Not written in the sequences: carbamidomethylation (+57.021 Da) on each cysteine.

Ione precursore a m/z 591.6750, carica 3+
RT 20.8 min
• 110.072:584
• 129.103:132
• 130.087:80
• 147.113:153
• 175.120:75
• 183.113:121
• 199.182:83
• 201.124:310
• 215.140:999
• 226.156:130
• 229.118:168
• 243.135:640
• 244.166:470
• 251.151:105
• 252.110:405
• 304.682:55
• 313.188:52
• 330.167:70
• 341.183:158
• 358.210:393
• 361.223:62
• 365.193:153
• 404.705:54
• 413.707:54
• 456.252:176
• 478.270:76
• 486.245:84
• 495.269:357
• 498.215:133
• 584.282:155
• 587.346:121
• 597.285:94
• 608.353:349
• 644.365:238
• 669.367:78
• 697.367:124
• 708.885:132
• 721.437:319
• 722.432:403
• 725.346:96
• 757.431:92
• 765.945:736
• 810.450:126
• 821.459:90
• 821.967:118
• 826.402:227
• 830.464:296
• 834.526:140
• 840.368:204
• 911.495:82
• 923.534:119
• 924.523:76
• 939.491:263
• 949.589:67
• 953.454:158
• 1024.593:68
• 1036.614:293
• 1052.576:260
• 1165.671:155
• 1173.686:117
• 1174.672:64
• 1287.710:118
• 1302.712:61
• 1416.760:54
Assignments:
* 147.113 = y1 +K
* 244.166 = y2 +P
* 358.210 = y3 +N
* 495.269 = y4 +H
* 608.353 = y5 +L
* 304.682 = y5^2
* 721.437 = y6 +I
* 361.223 = y6^2
* 834.526 = y7 +I
* 722.432 = y12^2
* 765.945 = y13^2 +S
* 830.464 = y14^2 +E
* 243.135 = b2 +LE
* 330.167 = b3 +S
* 697.367 = b6 +PNR
* 826.402 = b7 +E
* 413.707 = b7^2
* 939.491 = b8 +I
* 1052.576 = b9 +I
* 1165.671 = b10 +I
* 129.103 = y1-H2O
* 130.087 = y1-NH3
* 226.156 = y2-H2O
* 341.183 = y3-NH3
* 757.431 = y13-NH3^2
* 821.459 = y14-H2O^2
* 404.705 = b7-H2O^2
* 215.140 = a2
* 669.367 = a6
* 911.495 = a8
* 251.151 = internal LH
* 252.110 = internal HN
* 365.193 = internal LHN
* 110.072 = imm(H)
* 821.967 = y14-H2O^2 iso1
ID: LESPNREIIILHNPK
How sure: 99%
Modified residues: none
Calculated mass: 1771.9945 Da
Mass error: +4.9 ppm
Share of listed intensity explained: 71%
Bonds covered: 12 of 14
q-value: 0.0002

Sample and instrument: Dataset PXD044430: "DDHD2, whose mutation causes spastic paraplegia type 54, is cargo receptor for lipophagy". The analysed material came from Homo sapiens. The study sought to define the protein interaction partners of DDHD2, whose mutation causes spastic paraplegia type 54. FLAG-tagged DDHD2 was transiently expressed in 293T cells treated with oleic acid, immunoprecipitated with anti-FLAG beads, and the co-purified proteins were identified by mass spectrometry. Recorded for this sample: strain: 293T; material: cell lysate; genotype: FLAG-DDHD2 overexpression; treatment: oleic acid; extract: anti-FLAG immunoprecipitation. The peptides result from digestion with trypsin. Instrument used: Orbitrap Fusion Lumos. Fragmentation used: HCD.